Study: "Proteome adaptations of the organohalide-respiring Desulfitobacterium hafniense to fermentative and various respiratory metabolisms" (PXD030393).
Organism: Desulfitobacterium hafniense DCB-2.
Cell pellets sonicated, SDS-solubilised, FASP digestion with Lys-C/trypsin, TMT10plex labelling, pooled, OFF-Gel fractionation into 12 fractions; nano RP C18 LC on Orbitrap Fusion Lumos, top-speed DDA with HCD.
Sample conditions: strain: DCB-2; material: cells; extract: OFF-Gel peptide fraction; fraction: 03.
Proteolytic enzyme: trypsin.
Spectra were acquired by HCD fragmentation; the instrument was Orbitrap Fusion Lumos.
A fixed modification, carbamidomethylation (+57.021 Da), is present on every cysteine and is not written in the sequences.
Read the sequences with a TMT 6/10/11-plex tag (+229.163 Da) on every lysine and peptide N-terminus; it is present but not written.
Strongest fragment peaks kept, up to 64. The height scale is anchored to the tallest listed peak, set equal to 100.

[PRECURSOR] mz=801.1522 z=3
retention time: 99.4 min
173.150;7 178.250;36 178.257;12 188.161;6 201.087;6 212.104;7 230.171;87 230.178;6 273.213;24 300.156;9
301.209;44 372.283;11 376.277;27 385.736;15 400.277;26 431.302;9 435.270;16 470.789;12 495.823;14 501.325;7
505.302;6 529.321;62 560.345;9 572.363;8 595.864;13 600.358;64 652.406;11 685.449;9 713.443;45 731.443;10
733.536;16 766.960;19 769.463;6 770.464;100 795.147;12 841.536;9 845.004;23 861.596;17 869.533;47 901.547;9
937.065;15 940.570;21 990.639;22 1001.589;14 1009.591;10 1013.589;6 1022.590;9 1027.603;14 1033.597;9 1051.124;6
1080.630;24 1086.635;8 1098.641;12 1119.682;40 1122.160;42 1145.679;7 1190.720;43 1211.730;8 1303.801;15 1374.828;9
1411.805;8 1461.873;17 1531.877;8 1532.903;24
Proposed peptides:
1. AVEALGVASALAEEQKK	0.99
Chemical formula: C98[13C]12H188N23[15N]3O32
Calculated mass: 2400.4197 Da
Error: +6.3 ppm
Bond coverage: 16 of 16
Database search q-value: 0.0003
Source protein: Methylated-DNA--protein-cysteine methyltransferase (Dhaf_1333, B8G271)
Location: 50-66
Residues the ladder does not order: none
Fragment ions: 201.09 -> EA internal, 230.17 -> cleaved tag, 273.21 -> a1, 300.16 -> VEA internal, 301.21 -> b1, 372.28 -> a2, 376.28 -> y1, 400.28 -> b2, 431.30 -> y3^2+, 495.82 -> y4^2+, 501.33 -> a3, 529.32 -> b3, 560.35 -> y5^2+, 572.36 -> a4, 595.86 -> y6^2+, 600.36 -> b4, 652.41 -> y7^2+, 685.45 -> a5, 713.44 -> b5, 731.44 -> y9^2+, 733.54 -> y2, 766.96 -> y10^2+, 770.46 -> b6, 795.15 -> p-H2O^3+, 841.54 -> a7, 845.00 -> y12^2+, 861.60 -> y3, 869.53 -> b7, 901.55 -> y13^2+, 937.07 -> y14^2+, 940.57 -> b8, 990.64 -> y4, 1001.59 -> y15^2+, 1009.59 -> b9-H2O, 1013.59 -> b16^2+, 1027.60 -> b9, 1051.12 -> y16^2+, 1080.63 -> b10-H2O, 1098.64 -> b10, 1119.68 -> y5, 1190.72 -> y6, 1211.73 -> b11, 1303.80 -> y7, 1411.81 -> b13, 1461.87 -> y9, 1532.90 -> y10